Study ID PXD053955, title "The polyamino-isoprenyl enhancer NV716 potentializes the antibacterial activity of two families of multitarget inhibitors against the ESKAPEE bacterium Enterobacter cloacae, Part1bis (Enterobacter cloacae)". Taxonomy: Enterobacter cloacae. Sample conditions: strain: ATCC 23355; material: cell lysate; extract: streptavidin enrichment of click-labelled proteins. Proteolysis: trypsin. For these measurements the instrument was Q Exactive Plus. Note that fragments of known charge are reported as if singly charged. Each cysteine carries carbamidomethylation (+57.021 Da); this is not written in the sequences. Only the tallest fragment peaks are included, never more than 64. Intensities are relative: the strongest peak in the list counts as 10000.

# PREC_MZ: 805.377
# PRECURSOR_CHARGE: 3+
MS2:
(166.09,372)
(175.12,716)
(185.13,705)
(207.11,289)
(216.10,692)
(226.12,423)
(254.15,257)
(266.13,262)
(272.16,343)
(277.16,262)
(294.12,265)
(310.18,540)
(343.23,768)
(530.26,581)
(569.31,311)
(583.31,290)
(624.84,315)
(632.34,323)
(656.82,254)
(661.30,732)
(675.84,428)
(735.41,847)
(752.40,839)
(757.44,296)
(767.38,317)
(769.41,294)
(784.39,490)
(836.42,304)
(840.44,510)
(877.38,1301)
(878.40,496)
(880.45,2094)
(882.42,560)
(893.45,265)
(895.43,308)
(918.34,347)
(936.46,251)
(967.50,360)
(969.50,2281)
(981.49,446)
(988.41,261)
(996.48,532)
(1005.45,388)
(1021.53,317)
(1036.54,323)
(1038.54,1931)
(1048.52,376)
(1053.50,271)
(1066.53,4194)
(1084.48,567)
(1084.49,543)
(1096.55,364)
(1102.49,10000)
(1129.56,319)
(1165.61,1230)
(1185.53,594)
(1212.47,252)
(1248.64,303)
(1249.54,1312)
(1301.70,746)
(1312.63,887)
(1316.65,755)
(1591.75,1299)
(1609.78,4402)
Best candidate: LASLTHEQWVM(+15.99)PQTDMGYYK, probability 0.99
Modifications: oxidation on M11
Elemental formula: C108H160N26O33S2
Monoisotopic mass: 2413.1083 Da
Precursor neutral mass: 2413.109 Da
Interpreted peaks: 310.18 y2; 530.26 y4; 661.30 y5; 877.38 y7; 1005.45 y8; 1102.49 y9; 1249.54 y10; 185.13 b2; 272.16 b3; 752.40 b7; 880.45 b8; 1066.53 b9; 1165.61 b10; 583.31 b10²⁺; 1312.63 b11; 656.82 b11²⁺; 988.41 y8-NH3; 1084.48 y9-H2O; 1185.53 y10-CH4SO; 254.15 b3-H2O; 1048.52 b9-H2O; 1248.64 b11-CH4SO; 1038.54 a9; 226.12 internal PQ